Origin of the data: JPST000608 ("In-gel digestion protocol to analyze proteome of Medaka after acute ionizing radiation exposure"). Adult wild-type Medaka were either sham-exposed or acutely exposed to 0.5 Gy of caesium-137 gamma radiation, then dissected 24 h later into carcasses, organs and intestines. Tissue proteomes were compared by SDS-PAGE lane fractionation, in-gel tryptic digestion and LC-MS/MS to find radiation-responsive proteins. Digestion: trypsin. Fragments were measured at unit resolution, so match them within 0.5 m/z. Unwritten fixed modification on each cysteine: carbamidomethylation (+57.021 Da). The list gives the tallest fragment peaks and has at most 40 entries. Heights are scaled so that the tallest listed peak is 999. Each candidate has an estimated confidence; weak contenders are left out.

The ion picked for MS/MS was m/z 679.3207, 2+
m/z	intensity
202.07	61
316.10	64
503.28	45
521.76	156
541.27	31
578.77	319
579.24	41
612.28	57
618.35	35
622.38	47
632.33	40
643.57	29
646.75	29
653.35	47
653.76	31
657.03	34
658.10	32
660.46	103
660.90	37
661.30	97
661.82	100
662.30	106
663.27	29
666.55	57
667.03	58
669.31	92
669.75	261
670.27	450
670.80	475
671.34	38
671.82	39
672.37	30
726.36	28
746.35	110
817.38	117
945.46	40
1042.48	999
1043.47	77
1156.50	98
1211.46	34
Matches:
#1 NSNPQANENLEK [99%]
Modifications: none; Molecular formula: C54H88N18O23; Theoretical neutral mass: 1356.6270 Da; Cleavages seen: 9 of 11; Precursor neutral mass: 1356.627 Da; Order not fixed by the main ion series: N9-E11
Annotated peaks:
m/z 1042.48: y_9
m/z 670.80: prec-H2O^2+
m/z 578.77: y_10^2+
m/z 521.76: y_9^2+
m/z 817.38: y_7
m/z 746.35: y_6
m/z 1156.50: y_10
m/z 1043.47: y_9 13C
m/z 316.10: b_3
m/z 202.07: b_2
m/z 612.28: b_6
m/z 622.38: y_11^2+
m/z 503.28: y_4
m/z 632.33: y_5
m/z 945.46: y_8
m/z 1211.46: b_11
m/z 541.27: b_5
m/z 726.36: b_7